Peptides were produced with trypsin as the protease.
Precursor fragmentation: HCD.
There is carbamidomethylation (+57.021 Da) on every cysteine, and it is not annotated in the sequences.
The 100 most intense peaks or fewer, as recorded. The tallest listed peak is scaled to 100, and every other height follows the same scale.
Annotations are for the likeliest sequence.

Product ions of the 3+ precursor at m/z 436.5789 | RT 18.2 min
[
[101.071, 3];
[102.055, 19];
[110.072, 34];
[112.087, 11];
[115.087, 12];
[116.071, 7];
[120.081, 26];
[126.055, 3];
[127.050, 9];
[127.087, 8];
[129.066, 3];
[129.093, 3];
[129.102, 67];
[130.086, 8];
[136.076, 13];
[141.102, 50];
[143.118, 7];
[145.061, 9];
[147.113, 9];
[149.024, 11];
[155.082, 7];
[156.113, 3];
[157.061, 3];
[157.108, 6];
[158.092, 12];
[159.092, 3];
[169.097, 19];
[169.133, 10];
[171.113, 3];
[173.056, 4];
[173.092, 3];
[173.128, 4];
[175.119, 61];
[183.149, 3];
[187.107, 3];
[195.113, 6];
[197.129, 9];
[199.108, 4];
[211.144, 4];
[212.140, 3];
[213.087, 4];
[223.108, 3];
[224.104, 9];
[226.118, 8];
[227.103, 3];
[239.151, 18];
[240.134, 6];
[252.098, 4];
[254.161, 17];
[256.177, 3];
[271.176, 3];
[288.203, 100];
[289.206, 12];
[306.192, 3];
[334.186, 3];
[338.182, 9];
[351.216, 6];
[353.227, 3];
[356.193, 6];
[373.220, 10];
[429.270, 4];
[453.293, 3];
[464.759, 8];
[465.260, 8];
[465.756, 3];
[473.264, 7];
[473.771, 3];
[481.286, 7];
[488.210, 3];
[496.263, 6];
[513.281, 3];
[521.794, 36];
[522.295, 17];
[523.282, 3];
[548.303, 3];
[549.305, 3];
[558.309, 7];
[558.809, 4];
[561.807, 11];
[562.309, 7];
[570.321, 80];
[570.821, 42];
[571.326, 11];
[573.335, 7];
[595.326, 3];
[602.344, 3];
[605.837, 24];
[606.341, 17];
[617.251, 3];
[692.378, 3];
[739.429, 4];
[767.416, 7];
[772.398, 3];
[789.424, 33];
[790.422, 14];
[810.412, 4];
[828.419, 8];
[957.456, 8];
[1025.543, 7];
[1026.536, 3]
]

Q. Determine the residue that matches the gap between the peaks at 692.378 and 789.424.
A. Gap of 97.046 observed, consistent with residue mass 97.053 for proline (P).

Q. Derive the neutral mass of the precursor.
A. That works out to 1306.715 Da: (m/z − 1.00728) × 3.

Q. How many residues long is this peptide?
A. The peptide is 12 residues long.

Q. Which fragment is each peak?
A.
| m/z | ion |
|---|---|
| 112.087 | imm(R-NH3) |
| 120.081 | imm(F) |
| 141.102 | a2+ |
| 155.082 | AT-H2O internal |
| 157.108 | y1-H2O+ |
| 158.092 | y1-NH3+ |
| 169.097 | b2+ |
| 171.113 | PT-CO internal |
| 173.092 | AT internal |
| 175.119 | y1+ |
| 195.113 | PP internal |
| 199.108 | PT internal |
| 254.161 | PR internal |
| 351.216 | PPR internal |
| 356.193 | y3-NH3+ |
| 373.220 | y3+ |
| 464.759 | y8-NH3++ |
| 465.260 | y8-NH3++ 13C |
| 473.264 | y8++ |
| 513.281 | y9-NH3++ |
| 521.794 | y9++ |
| 522.295 | y9++ 13C |
| 558.309 | b11-H2O++ |
| 558.809 | b11-H2O++ 13C |
| 561.807 | y10-NH3++ |
| 562.309 | y10-NH3++ 13C |
| 570.321 | y10++ |
| 570.821 | y10++ 13C |
| 571.326 | y10++ 13C2 |
| 605.837 | y11++ |
| 606.341 | y11++ 13C |
| 692.378 | y6+ |
| 772.398 | y7-NH3+ |
| 789.424 | y7+ |
| 790.422 | y7+ 13C |

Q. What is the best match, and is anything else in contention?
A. PAPPRPATFPTR - 0.99

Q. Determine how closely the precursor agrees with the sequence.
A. Since the calculated m/z is 436.5788, the error works out to +0.2 ppm.

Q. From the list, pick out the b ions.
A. b2.

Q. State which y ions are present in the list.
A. y1, y3, y6, y7, y8, y9, y10 and y11.